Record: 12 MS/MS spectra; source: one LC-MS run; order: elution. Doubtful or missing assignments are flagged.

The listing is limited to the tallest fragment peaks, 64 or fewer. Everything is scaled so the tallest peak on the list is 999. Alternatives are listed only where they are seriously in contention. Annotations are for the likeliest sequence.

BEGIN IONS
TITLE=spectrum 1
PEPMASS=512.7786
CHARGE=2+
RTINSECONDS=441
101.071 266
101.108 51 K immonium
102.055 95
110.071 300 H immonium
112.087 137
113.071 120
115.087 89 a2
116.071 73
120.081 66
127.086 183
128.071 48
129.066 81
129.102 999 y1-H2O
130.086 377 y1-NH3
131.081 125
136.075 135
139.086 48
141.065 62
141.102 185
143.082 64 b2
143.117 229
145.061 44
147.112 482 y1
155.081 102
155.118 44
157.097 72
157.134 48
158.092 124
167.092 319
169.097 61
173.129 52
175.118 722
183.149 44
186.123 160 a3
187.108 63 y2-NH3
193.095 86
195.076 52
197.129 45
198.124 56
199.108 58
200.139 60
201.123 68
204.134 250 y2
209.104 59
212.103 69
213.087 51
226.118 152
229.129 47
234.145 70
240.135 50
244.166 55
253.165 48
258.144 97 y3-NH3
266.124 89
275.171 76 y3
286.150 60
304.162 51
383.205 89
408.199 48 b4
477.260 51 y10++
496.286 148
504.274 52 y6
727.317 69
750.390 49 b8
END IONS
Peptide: AAAH[Carbamidomethyl]LTAGAGK
Probability correct: 0.65
Lower-ranked matches: [Carbamidomethyl]-AAAHLTAGAGK (0.05)
These differ only in where the modification sits.
Measured neutral mass: 1023.543 Da

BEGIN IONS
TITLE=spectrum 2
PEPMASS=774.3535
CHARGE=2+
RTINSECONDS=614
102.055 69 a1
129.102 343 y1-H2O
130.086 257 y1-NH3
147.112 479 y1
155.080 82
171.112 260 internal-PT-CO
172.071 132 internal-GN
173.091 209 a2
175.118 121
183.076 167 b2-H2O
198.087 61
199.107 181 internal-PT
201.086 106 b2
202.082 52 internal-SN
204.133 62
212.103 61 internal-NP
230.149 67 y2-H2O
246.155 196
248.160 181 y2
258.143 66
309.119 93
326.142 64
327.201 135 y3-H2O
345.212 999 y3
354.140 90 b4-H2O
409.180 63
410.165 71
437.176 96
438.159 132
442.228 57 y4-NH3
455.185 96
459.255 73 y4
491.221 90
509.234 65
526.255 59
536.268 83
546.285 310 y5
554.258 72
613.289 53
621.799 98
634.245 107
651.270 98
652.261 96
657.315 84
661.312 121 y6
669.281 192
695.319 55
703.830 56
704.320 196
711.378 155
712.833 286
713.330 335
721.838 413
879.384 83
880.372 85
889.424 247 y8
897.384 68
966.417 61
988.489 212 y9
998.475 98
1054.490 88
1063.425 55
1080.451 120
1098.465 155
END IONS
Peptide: EAGNM[Carbamidomethyl]VDLDSNPTK
Probability correct: 0.45
Lower-ranked matches: [Carbamidomethyl]-EAGNMVDLDSNPTK (0.15)
These differ only in where the modification sits.
Measured neutral mass: 1546.692 Da

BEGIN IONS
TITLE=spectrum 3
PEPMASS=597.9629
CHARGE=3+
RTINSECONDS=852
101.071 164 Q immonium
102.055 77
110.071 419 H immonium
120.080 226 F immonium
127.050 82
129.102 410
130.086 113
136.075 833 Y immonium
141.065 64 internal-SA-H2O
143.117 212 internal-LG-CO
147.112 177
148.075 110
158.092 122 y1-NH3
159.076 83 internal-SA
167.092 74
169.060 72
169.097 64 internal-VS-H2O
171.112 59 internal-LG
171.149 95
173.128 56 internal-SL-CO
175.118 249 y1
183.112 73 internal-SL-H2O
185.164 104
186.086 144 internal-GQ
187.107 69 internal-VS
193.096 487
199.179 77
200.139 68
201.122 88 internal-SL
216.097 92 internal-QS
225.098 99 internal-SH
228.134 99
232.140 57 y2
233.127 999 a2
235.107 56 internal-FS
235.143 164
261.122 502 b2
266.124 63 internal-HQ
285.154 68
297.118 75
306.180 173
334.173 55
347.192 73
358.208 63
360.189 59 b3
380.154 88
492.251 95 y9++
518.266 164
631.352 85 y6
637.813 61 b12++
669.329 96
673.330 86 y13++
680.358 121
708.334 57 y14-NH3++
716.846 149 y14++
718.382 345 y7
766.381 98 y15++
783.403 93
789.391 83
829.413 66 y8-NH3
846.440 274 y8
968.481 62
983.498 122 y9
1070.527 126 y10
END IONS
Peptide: PYVSAGFSHQSLGQTGR
Probability correct: 0.99
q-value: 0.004 | Measured neutral mass: 1790.867 Da

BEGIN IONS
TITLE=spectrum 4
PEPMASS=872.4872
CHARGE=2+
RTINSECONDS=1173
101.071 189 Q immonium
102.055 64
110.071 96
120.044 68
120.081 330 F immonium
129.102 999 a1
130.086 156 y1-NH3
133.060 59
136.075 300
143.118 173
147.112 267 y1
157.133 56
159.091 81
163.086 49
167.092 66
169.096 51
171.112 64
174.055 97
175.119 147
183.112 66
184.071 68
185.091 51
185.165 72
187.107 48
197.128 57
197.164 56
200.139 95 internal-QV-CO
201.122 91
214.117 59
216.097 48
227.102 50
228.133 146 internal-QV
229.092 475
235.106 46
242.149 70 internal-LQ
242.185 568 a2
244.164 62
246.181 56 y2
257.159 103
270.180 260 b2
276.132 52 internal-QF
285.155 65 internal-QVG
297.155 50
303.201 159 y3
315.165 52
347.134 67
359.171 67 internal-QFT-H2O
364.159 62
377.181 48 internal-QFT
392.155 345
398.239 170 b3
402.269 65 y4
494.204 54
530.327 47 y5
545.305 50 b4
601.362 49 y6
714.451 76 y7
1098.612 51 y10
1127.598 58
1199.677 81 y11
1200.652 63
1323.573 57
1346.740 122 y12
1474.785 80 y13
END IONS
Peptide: [Carbamidomethyl]-VLQFTQQQLAQVGVK
Probability correct: 0.70
Measured neutral mass: 1742.960 Da

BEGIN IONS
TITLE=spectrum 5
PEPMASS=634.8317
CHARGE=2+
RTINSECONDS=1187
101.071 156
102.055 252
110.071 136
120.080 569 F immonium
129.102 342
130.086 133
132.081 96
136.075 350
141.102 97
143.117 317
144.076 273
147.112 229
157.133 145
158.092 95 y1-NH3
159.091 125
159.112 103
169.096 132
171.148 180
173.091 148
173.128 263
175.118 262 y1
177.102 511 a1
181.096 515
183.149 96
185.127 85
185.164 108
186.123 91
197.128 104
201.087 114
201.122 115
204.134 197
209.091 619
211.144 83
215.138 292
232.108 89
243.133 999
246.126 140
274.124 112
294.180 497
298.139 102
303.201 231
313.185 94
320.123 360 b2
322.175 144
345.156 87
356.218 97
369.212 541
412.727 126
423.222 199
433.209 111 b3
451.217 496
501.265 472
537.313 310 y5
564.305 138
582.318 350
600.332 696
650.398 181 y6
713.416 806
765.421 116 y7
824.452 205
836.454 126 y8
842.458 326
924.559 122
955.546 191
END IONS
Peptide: [Carbamidomethyl]-FDLADIPPAPR
Probability correct: 0.60
Lower-ranked matches: FD[Carbamidomethyl]LADIPPAPR (0.10)
These differ only in where the modification sits.
Measured neutral mass: 1267.649 Da

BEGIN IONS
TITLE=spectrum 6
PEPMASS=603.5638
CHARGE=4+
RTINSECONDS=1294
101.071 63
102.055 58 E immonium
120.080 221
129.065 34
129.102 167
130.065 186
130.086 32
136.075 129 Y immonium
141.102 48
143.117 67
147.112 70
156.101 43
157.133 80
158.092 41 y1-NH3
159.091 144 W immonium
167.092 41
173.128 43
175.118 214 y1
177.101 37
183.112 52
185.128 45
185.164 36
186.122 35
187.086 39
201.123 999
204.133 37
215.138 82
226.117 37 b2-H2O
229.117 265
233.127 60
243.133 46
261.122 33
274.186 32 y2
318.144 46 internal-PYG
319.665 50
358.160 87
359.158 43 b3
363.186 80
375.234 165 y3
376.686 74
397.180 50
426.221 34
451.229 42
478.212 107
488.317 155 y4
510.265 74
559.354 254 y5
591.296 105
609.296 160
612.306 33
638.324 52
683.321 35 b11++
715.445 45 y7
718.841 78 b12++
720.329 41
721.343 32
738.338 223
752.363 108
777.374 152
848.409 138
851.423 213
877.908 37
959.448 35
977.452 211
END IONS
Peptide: DKDLAWIEEH[Carbamidomethyl]AAPYGVALTVR
Probability correct: 0.25
Lower-ranked matches: [Carbamidomethyl]-DKDLAWIEEHAAPYGVALTVR (0.10)
These differ only in where the modification sits.
Measured neutral mass: 2410.226 Da

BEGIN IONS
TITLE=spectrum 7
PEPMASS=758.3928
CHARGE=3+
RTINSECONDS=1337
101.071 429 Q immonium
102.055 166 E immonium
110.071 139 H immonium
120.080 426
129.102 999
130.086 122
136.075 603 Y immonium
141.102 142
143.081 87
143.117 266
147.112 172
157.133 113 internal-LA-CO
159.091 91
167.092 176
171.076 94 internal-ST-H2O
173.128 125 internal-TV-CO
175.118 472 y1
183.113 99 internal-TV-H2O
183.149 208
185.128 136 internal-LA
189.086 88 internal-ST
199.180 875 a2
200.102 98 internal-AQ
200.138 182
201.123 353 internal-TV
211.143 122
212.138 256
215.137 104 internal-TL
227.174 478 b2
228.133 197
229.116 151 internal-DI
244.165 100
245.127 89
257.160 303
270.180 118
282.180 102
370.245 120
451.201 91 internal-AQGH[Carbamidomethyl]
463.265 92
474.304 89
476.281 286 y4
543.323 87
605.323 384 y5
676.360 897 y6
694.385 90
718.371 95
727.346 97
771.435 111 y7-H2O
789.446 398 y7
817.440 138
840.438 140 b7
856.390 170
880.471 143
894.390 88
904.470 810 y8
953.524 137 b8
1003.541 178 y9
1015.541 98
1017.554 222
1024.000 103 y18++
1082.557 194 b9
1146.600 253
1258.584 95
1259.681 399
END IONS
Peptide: LLAQGH[Carbamidomethyl]YLESTVDIAESTLR
Probability correct: 0.70
Measured neutral mass: 2272.157 Da

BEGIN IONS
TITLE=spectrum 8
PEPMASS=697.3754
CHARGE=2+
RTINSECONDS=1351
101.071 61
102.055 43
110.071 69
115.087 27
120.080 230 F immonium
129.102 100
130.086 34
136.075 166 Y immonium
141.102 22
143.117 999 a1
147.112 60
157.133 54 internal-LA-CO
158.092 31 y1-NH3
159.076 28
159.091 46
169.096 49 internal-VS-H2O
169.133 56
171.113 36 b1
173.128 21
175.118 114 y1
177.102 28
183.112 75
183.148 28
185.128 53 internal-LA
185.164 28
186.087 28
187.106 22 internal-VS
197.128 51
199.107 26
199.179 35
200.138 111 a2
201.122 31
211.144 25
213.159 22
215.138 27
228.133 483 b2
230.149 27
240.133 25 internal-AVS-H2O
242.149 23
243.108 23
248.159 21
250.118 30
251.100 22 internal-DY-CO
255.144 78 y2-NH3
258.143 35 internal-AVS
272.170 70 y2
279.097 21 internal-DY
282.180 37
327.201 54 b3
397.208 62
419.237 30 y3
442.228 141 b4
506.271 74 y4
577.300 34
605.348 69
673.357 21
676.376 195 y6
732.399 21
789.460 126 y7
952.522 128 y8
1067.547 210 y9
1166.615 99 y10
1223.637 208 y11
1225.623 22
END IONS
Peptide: [Carbamidomethyl]-IGVDYLAVSFPR
Probability correct: 0.90
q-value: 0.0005 | Measured neutral mass: 1392.736 Da

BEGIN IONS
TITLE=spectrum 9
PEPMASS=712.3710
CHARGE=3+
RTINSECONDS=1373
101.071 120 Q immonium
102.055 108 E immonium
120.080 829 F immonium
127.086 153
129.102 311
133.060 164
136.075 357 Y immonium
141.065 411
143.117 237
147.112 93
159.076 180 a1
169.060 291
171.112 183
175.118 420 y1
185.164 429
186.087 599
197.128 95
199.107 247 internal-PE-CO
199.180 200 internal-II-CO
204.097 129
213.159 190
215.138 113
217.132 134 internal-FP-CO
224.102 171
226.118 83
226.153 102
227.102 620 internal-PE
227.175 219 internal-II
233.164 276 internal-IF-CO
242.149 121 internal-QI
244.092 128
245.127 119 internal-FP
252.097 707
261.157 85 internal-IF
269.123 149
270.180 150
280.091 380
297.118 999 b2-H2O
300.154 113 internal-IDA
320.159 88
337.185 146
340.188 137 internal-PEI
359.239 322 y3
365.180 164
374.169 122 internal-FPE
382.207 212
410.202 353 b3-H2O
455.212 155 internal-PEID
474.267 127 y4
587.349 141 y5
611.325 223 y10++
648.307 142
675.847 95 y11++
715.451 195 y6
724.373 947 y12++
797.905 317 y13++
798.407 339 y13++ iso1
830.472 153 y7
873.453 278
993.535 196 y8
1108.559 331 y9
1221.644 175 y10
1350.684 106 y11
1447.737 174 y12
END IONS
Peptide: E[Carbamidomethyl]QIIFPEIDYDKIDALR
Probability correct: 0.45
Lower-ranked matches: [Carbamidomethyl]-EQIIFPEIDYDKIDALR (0.25)
These differ only in where the modification sits.
Measured neutral mass: 2134.091 Da

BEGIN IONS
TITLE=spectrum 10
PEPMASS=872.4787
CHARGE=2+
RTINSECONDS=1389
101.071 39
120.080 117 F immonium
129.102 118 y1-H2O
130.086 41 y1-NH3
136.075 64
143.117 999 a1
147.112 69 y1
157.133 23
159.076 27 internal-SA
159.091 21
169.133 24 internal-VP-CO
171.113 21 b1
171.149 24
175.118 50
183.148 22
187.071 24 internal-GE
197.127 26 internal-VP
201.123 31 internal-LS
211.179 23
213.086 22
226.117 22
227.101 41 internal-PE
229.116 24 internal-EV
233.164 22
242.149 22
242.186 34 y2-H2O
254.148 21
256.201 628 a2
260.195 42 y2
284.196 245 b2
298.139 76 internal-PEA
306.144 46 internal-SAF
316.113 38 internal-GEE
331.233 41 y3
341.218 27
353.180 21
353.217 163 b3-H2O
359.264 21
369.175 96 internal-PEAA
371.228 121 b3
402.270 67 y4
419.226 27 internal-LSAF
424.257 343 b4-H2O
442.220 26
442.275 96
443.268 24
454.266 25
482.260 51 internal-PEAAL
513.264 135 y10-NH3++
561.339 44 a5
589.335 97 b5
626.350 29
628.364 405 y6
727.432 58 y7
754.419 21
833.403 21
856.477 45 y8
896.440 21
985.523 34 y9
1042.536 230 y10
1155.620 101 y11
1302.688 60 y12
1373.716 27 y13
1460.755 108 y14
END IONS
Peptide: [Carbamidomethyl]-ILSAFIGEEVPEAALK
Probability correct: 0.90
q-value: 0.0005 | Measured neutral mass: 1742.943 Da

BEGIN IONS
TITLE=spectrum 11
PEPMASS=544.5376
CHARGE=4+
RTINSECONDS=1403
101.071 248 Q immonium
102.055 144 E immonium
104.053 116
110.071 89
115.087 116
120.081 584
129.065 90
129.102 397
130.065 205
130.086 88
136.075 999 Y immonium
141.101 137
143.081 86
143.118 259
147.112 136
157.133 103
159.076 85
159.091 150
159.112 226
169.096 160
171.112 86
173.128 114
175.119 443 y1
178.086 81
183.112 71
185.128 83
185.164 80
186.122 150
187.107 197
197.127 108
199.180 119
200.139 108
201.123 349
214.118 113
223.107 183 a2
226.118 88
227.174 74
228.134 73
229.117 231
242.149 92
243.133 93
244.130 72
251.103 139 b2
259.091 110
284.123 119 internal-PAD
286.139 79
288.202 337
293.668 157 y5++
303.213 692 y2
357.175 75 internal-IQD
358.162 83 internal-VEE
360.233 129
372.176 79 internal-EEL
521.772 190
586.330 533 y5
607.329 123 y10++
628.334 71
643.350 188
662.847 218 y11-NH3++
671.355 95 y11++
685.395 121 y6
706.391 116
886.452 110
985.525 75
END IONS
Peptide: YSVEELIQDLD[Carbamidomethyl]KVPADKR
Probability correct: 0.15
Lower-ranked matches: YSVEELIQDLDK[Carbamidomethyl]VPADKR (0.15); YSVEELIQD[Carbamidomethyl]LDKVPADKR (0.05)
These differ only in where the modification sits.
Measured neutral mass: 2174.121 Da

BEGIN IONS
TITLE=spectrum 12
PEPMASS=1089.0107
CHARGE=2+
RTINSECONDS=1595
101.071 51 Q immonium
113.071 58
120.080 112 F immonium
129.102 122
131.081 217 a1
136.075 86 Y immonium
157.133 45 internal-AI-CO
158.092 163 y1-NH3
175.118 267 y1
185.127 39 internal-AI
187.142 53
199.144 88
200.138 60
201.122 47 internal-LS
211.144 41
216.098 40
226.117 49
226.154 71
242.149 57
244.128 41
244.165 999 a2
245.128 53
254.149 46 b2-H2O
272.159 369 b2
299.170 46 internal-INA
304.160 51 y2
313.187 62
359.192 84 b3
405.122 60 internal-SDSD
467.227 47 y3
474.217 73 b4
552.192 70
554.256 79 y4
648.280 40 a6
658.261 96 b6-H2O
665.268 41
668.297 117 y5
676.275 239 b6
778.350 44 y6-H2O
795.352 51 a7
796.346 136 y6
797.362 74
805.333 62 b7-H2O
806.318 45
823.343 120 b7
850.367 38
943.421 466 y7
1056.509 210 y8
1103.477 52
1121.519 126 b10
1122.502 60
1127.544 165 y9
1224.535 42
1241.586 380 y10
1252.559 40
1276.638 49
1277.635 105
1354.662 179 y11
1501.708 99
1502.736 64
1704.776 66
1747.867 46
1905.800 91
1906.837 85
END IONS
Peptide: [Carbamidomethyl]-TLSDSDFINAIFQNSYER
Probability correct: 0.65
Measured neutral mass: 2176.007 Da

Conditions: Peptides were produced with trypsin as the protease. Fragmentation was carried out by HCD, with Q Exactive HF as the instrument.